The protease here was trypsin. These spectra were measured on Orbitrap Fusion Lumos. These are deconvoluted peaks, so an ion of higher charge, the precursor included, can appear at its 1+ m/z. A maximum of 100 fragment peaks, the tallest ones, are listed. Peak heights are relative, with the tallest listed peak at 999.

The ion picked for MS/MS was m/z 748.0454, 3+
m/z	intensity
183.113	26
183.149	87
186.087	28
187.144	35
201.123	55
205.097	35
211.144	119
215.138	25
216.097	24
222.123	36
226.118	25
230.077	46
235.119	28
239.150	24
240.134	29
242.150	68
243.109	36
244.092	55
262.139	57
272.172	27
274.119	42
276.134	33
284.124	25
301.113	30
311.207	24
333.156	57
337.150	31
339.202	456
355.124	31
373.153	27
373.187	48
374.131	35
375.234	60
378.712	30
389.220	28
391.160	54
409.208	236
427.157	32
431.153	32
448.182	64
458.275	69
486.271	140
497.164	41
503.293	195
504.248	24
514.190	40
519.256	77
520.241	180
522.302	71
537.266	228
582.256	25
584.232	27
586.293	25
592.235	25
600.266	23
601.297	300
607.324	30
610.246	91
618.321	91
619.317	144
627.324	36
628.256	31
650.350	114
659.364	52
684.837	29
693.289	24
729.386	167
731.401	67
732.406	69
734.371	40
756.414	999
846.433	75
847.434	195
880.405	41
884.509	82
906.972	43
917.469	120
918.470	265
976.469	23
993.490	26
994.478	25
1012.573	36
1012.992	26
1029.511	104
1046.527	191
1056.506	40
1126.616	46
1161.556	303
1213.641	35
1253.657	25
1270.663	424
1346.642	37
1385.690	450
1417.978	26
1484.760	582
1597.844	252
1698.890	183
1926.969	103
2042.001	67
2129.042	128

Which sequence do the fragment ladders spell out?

The precursor at m/z 748.0454, charge 3+, has a neutral mass of 2241.114 Da.

Beginning at water plus a proton (19.018), read the y ions from the C-terminus:
y ion 375.234: +356.216 = a gap, not read here
y ion 522.302: +147.068 = F
y ion 659.364: +137.062 = H
y ion 756.414: +97.050 = P
y ion 884.509: +128.095 = K
y ion 1012.573: +128.064 = Q
y ion 1126.616: +114.043 = N
y ion 1213.641: +87.025 = S
y ion 1270.663: +57.022 = G
y ion 1385.690: +115.027 = D
y ion 1484.760: +99.070 = V
y ion 1597.844: +113.084 = L/I
y ion 1698.890: +101.046 = T
y ion 1926.969: +228.079 = a gap (could be M + P, or N + N, in either order)
y ion 2042.001: +115.032 = D
y ion 2129.042: +87.041 = S
The whole peptide (MH+) lies 113.08 above the last y ion, matching L/I

Combined: LSD[228.079]TLVDGSNQKPHF[356.216]. These steps give only the mass of each gap. L is written for L/I.

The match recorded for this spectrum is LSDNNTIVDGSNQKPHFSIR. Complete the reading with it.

NN accounts for the 228.079 gap (calc. 228.086).
SIR accounts for the 356.216 gap (calc. 356.217).
Peptide mass: 2241.114 Da (calculated).

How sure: 0.99
Identified fragments: 183.113: b2-H2O | 187.144: TI-CO internal | 201.123: b2 | 215.138: TI internal | 216.097: NT internal | 230.077: DN internal | 235.119: PH internal | 243.109: NQ internal | 374.131: DGSN internal | 375.234: y3 | 378.712: y6++ | 431.153: SDNN internal | 522.302: y4 | 607.324: y10++ | 627.324: y11-NH3++ | 628.256: b6-NH3 | 659.364: y5 | 684.837: y12-NH3++ | 734.371: y13-NH3++ | 756.414: y6 | 884.509: y7 | 906.972: y16++ | 1012.573: y8 | 1012.992: y18-NH3++ | 1056.506: y19-NH3++ | 1126.616: y9 | 1213.641: y10 | 1270.663: y11 | 1385.690: y12 | 1484.760: y13 | 1597.844: y14 | 1698.890: y15 | 1926.969: y17 | 2042.001: y18 | 2129.042: y19